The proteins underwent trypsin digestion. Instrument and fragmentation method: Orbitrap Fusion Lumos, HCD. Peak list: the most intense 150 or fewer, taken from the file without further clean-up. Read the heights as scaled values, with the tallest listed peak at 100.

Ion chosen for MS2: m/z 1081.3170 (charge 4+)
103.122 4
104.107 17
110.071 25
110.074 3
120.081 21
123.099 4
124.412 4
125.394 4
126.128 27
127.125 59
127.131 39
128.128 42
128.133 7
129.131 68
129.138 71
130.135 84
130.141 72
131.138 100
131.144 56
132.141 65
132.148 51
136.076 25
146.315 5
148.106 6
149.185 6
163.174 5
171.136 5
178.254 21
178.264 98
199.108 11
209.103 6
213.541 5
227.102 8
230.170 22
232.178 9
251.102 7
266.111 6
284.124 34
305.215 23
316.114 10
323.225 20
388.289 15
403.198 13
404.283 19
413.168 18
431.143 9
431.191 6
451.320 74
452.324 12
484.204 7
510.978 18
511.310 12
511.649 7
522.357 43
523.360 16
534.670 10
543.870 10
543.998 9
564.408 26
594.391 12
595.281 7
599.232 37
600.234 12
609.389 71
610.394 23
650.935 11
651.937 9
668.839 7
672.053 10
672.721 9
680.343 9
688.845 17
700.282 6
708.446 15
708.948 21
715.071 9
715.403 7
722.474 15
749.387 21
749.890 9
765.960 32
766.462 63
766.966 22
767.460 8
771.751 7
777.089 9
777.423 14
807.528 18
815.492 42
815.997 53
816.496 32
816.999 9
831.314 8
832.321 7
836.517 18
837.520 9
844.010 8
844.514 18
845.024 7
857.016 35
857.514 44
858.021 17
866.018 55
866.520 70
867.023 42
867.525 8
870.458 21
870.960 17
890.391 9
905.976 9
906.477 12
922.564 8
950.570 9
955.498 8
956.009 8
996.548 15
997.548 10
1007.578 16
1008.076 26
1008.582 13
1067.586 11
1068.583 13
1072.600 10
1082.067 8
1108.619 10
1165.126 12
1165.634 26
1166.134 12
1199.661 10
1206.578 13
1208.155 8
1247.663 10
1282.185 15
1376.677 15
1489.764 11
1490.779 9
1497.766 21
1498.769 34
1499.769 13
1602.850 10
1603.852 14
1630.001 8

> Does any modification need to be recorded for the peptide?
Yes. Modification entry: a TMTpro tag on the N-terminus, a TMTpro tag on K3, carbamidomethylation on C26 and a TMTpro tag on K31.

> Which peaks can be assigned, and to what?
y1 at 451.320; y2 at 522.357; y3 at 609.389; y4 at 722.474; y5 at 836.517; y6 at 996.548; y7 at 1067.586; y11 at 1497.766; y11²⁺ at 749.387; b1 at 404.283; b4²⁺ at 543.870; b5²⁺ at 594.391; b6²⁺ at 650.935; b7²⁺ at 708.446; b8²⁺ at 765.960; b8³⁺ at 510.978; b9²⁺ at 815.492; b9³⁺ at 543.998; b10²⁺ at 866.018; b13²⁺ at 1007.578; b13³⁺ at 672.053; b14³⁺ at 715.071; b16²⁺ at 1165.126; b16³⁺ at 777.089; b10-H2O²⁺ at 857.016; b10-NH3²⁺ at 857.514; internal-PAD at 284.124; internal-ADE at 316.114; internal-PADE at 413.168; internal-DEAD at 431.143; internal-PEGF at 431.191; internal-PADEA at 484.204; internal-PADEAD at 599.232; imm(H) at 110.071; imm(F) at 120.081; imm(Y) at 136.076; tag ion at 305.215; reporter at 126.128; reporter at 127.125; reporter at 127.131; reporter at 128.128; reporter at 128.133; reporter at 129.131; reporter at 129.138; reporter at 130.135; reporter at 130.141; reporter at 131.138; reporter at 131.144; reporter at 132.141; reporter at 132.148; y1 iso1 at 452.324; b8³⁺ iso1 at 511.310; b8³⁺ iso2 at 511.649; y2 iso1 at 523.360; internal-PADEAD iso1 at 600.234; y3 iso1 at 610.394; b7²⁺ iso1 at 708.948; b14³⁺ iso1 at 715.403; y11²⁺ iso1 at 749.890; b16³⁺ iso1 at 777.423; b9²⁺ iso1 at 815.997; b9²⁺ iso2 at 816.496; b9²⁺ iso3 at 816.999; y5 iso1 at 837.520; b10-NH3²⁺ iso1 at 858.021; b10²⁺ iso1 at 866.520; b10²⁺ iso2 at 867.023; b10²⁺ iso3 at 867.525; y6 iso1 at 997.548; b13²⁺ iso1 at 1008.076; b13²⁺ iso2 at 1008.582; y7 iso1 at 1068.583; b16²⁺ iso1 at 1165.634; b16²⁺ iso2 at 1166.134; y11 iso1 at 1498.769; y11 iso2 at 1499.769

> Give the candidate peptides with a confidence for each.
(tmtpro)-VHK(tmtpro)LTIDDVTPADEADYSFVPEGFAC(cam)NLSAK(tmtpro) (high)

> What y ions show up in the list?
y1, y2, y3, y4, y5, y6, y7 and y11.